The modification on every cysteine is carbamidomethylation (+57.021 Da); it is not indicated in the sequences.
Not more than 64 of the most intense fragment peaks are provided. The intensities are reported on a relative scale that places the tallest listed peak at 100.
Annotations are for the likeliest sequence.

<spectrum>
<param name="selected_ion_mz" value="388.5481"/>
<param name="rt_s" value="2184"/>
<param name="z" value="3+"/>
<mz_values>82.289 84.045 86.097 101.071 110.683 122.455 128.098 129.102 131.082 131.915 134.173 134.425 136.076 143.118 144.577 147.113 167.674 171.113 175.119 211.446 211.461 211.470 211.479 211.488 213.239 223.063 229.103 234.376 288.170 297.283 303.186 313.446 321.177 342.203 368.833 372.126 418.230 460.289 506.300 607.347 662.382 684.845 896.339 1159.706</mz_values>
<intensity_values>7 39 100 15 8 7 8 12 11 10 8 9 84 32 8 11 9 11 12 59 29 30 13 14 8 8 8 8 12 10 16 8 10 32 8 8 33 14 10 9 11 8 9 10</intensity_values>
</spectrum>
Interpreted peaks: y1 = 147.11; y3 = 321.18; y4 = 418.23; b3 = 342.20; y1-H2O = 129.10; immonium Q-NH3 = 84.05; immonium L/I = 86.10; immonium Q = 101.07; immonium Y = 136.08
Best hit: IIDIYQPSSK
Confidence: 0.90
Mods: none | Calculated mass: 1162.6234 Da | Error: -0.8 ppm | Explained intensity: 43% | Cleavages seen: 4 of 9 | Source protein: Small ribosomal subunit protein uS10 (rpsJ, P74226) | Species: Synechocystis sp.

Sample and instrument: The specimen is from Synechocystis sp. PCC 6803 substr. GT-I. Sample details: strain: PCC 6803 substrain GT-I; material: cells; medium: BG-11; setting: turbidostat photobioreactor, artificial day-night light regime, 7% CO2. The protein sample was treated with trypsin for digestion. Data were collected with HCD fragmentation on Q Exactive HF.